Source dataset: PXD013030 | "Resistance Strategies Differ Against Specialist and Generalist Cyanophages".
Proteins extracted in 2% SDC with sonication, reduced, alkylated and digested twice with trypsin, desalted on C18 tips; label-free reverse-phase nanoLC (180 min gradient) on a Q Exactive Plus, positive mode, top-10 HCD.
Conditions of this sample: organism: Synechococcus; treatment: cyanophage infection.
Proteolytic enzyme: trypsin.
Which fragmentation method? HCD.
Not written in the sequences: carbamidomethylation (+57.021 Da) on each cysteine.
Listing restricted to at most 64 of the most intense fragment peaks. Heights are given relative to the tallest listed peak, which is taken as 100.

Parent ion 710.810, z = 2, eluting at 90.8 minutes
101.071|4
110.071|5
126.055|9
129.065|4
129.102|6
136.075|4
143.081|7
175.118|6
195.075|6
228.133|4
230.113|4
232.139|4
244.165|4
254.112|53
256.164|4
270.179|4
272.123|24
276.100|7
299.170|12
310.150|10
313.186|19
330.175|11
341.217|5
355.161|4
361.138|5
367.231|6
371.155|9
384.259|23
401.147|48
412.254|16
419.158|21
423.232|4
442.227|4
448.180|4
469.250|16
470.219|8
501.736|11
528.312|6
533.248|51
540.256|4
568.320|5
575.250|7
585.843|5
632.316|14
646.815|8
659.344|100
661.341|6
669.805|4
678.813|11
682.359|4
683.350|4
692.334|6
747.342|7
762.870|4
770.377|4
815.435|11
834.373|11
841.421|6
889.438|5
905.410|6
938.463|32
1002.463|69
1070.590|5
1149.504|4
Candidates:
1. (ac)-TQM(ox)PASDVPGM(ox)GR (firm)
PTMs: acetylation on the N-terminus, oxidation on M3 and oxidation on M11; Molecular formula: C56H93N17O22S2; Explained intensity: 55%; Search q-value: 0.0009; Measured neutral mass: 1419.605 Da; Residues whose order the peaks leave open: T1-Q2, P9-M11
Fragment assignments:
| m/z | ion |
|---|---|
| 1002.46 | y10 |
| 254.11 | b2-H2O |
| 533.25 | y5 |
| 401.15 | b3-H2O |
| 938.46 | y10-CH4SO |
| 272.12 | b2 |
| 419.16 | b3 |
| 469.25 | y5-CH4SO |
| 632.32 | y6 |
| 834.37 | y8 |
| 501.74 | y10++ |
| 678.81 | prec-CH4SO++ |
| 371.16 | PASD internal |
| 470.22 | PASDV internal |
| 747.34 | y7 |
| 276.10 | QM(ox) internal |
| 575.25 | y11++ |
| 175.12 | y1 |
| 905.41 | y9 |
| 568.32 | y6-CH4SO |
| 232.14 | y2 |
| 770.38 | y8-CH4SO |
| 1149.50 | y11 |
| 101.07 | imm(Q) |
| 355.16 | b3-CH4SO |